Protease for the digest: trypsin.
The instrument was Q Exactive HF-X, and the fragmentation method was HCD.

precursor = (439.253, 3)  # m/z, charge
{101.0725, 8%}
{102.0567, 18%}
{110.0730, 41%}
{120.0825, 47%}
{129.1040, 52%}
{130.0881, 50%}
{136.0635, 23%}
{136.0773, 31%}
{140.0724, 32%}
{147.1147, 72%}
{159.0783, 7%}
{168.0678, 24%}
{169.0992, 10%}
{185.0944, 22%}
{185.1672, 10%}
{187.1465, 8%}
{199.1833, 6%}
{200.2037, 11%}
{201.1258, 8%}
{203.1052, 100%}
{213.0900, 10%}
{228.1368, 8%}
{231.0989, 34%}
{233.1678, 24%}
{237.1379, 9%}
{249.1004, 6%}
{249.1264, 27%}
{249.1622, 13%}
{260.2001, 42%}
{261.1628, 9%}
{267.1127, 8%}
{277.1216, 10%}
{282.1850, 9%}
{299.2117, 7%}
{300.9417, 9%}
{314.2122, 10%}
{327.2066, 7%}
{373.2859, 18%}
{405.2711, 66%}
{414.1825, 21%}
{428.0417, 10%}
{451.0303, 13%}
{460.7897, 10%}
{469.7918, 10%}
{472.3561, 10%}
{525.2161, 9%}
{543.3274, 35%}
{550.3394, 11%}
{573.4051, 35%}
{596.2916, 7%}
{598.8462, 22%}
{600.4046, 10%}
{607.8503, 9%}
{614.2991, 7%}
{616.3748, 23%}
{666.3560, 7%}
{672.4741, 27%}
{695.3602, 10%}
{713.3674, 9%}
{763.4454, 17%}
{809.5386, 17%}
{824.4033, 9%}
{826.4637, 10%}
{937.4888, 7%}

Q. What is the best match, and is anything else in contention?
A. {"TEFEHVTVLLK": "99%"}

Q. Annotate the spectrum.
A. 102.0567 = imm(E) | 110.0730 = imm(H) | 120.0825 = imm(F) | 129.1040 = y1-H2O | 130.0881 = y1-NH3 | 147.1147 = y1 | 187.1465 = y3 2+ | 201.1258 = int. VT | 203.1052 = a2 | 213.0900 = b2-H2O | 231.0989 = b2 | 237.1379 = int. HV | 249.1004 = int. EH-H2O | 249.1264 = int. EF-CO | 260.2001 = y2 | 267.1127 = int. EH | 277.1216 = int. EF | 314.2122 = int. TVL | 373.2859 = y3 | 405.2711 = y7 2+ | 414.1825 = int. FEH | 460.7897 = y8-H2O 2+ | 469.7918 = y8 2+ | 472.3561 = y4 | 543.3274 = y9 2+ | 573.4051 = y5 | 598.8462 = y10-H2O 2+ | 607.8503 = y10 2+ | 672.4741 = y6 | 809.5386 = y7

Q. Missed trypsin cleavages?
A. Count: 0.

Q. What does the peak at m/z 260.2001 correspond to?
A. The peak at m/z 260.2001 belongs to y2, i.e. the last 2 residues (LK), charge 1+.